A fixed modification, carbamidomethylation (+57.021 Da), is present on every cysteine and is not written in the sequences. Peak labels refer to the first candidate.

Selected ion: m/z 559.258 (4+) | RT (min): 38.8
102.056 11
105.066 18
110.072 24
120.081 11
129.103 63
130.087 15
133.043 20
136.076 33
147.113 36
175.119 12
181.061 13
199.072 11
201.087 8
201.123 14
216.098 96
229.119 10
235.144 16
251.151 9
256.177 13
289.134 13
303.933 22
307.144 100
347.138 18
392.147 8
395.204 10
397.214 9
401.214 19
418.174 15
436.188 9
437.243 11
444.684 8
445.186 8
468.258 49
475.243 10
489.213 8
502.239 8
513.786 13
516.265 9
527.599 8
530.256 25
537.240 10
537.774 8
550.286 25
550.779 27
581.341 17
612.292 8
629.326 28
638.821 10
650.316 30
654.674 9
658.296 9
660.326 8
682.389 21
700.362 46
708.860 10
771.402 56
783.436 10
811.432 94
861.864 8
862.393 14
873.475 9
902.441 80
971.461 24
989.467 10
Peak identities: 102.056 E immonium | 110.072 H immonium | 136.076 Y immonium | 175.119 y_1 | 235.144 a_2 | 395.204 y_3 | 502.239 y_8^2+ | 660.326 y_5
Putative peptide: VYHLHSDSYETQNQHYGR (highly likely, 90%)
Mods: none | Monoisotopic mass: 2232.9937 Da | Matched intensity: 9% | Protein match: Inositol polyphosphate multikinase (Ipmk, Q7TT16) | Protein positions: 166-183 | Observed mass: 2233.003 Da | Order taken from the database: V1-E10, T11-N13, Q14-H15, Y16-G17
Another precursor seems to contribute: RVPDITECK/2 at m/z 559.29, with 147.113 y_1 | 256.177 b_2 | 307.144 y_2 | 436.188 y_3 | 468.258 b_4 | 581.341 b_5 | 650.316 y_5 | 682.389 b_6 | 811.432 b_7 | 862.393 y_7 | 971.461 b_8

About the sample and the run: Species of origin: Mus musculus. Sample details: genotype: wild type; health: healthy. Protein digestion was performed with trypsin. The spectra come from Q Exactive HF-X, and fragmentation was by HCD.